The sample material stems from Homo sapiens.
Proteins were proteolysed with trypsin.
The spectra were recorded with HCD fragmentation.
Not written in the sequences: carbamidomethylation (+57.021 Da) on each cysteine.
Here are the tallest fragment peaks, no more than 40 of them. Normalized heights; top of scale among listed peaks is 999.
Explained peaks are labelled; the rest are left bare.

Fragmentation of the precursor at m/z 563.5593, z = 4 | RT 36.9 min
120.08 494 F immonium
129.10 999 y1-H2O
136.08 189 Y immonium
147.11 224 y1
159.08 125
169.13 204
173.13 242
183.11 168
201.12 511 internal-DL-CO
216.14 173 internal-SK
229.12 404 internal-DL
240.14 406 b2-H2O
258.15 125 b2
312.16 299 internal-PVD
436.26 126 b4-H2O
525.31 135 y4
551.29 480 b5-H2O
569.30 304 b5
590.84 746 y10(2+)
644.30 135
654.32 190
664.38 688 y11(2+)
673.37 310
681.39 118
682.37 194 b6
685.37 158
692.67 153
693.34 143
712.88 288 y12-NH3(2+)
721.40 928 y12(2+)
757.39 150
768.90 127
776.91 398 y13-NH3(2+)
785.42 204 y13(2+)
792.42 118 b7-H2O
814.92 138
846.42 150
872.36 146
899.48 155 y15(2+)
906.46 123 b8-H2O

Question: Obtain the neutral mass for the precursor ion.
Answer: 2250.208 Da, the result of (m/z minus 1.00728) times 4.

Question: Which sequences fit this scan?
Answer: EKPVDLQNFGLRTDIYSKK, probability 0.99

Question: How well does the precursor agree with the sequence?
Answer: Since the calculated m/z is 563.5575, the error works out to +3.2 ppm.

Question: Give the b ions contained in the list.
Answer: b2, b5 and b6.

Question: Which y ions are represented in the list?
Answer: y1, y4, y10, y11, y12, y13 and y15.